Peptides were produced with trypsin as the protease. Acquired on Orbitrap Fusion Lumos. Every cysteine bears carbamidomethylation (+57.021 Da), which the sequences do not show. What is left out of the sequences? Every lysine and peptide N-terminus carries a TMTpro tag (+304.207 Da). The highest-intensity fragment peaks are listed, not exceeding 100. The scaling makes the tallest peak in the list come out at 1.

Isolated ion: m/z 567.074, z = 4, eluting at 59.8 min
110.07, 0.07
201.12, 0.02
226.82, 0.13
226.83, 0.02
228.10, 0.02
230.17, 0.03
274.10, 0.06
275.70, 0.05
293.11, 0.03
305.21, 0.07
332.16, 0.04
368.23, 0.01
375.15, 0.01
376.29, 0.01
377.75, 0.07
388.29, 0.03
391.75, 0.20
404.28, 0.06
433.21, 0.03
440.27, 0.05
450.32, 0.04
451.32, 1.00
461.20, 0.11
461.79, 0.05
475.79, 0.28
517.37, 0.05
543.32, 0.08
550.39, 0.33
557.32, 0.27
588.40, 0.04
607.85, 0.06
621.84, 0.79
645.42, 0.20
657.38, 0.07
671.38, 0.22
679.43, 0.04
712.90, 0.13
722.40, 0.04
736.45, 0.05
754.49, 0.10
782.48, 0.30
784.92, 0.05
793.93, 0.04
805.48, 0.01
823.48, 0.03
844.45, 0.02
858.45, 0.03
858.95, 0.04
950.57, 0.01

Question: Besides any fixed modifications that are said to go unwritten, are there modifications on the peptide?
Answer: Nope.

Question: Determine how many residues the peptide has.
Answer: The peptide has 16 residues.

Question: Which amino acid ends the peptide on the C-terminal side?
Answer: Lysine (K).

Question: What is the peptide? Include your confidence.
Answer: VLAGHPAYEVTSGEVK (firm)

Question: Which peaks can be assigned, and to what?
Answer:
  110.07 imm H
  201.12 VT internal
  274.10 SGE internal
  275.70 y2²⁺
  293.11 YE internal
  305.21 tag ion
  332.16 PAY internal
  375.15 TSGE internal
  376.29 a1
  391.75 b5²⁺
  404.28 b1
  440.27 b6²⁺
  451.32 y1
  461.20 PAYE internal
  475.79 b7²⁺
  517.37 b2
  550.39 y2
  557.32 b8²⁺
  588.40 b3
  621.84 b9²⁺
  645.42 b4
  671.38 b10²⁺
  679.43 y3
  712.90 b11-H2O²⁺
  736.45 y4
  754.49 a5
  782.48 b5
  784.92 b13-H2O²⁺
  793.93 b13²⁺
  805.48 y5-H2O
  823.48 y5
  858.45 b14²⁺
  858.95 b14²⁺ M+1
  950.57 b7

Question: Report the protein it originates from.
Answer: Iron-regulated ABC transporter ATPase subunit SufC (sufC, Q6MRA5), residues 48 to 63.

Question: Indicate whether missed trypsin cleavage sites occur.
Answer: Zero missed sites.